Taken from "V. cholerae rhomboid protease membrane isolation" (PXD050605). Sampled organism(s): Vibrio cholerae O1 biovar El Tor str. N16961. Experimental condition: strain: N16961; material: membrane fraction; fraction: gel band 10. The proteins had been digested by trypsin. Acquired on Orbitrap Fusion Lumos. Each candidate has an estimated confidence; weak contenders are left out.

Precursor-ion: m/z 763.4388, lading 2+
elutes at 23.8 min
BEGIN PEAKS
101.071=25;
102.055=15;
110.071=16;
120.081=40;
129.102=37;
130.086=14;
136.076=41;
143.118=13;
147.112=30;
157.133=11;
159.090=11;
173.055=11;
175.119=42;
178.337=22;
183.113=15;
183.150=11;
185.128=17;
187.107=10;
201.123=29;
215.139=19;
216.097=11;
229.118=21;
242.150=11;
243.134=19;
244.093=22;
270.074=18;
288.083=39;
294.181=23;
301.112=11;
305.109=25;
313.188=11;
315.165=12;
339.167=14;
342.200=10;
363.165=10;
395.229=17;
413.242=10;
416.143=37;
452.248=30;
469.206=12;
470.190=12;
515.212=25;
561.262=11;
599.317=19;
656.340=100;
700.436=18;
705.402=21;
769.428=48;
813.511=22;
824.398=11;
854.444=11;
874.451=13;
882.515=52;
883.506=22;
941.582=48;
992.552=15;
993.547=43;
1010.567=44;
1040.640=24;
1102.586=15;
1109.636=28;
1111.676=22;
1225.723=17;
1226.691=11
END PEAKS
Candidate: GAATNAVQIAELLVR [very high, 99%]
PTMs: none
Elemental formula: C66H116N20O21
Bonds covered: 7 of 14
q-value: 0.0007
From protein: Aspartate-semialdehyde dehydrogenase 2 (asd2, P23247)
Protein's organism: Vibrio cholerae
Residues whose order the peaks leave open: G1-T4, A10-V14
Ions assigned: y8 = 941.582, y1 = 175.119, a2 = 101.071, y9 = 1040.640, y10 = 1111.676, y7 = 813.511, y6 = 700.436, y11 = 1225.723, imm(E) = 102.055, b6-NH3 = 469.206
Probable co-eluting peptide: DGDQVQLIGFGTFK, 2+, precursor 762.89. Ions: y1 = 147.112, b2 = 173.055, b3 = 288.083, y2 = 294.181, y3 = 395.229, b4 = 416.143, y4 = 452.248, b5 = 515.212, y5 = 599.317, y6 = 656.340, y7 = 769.428, y9 = 1010.567, y10 = 1109.636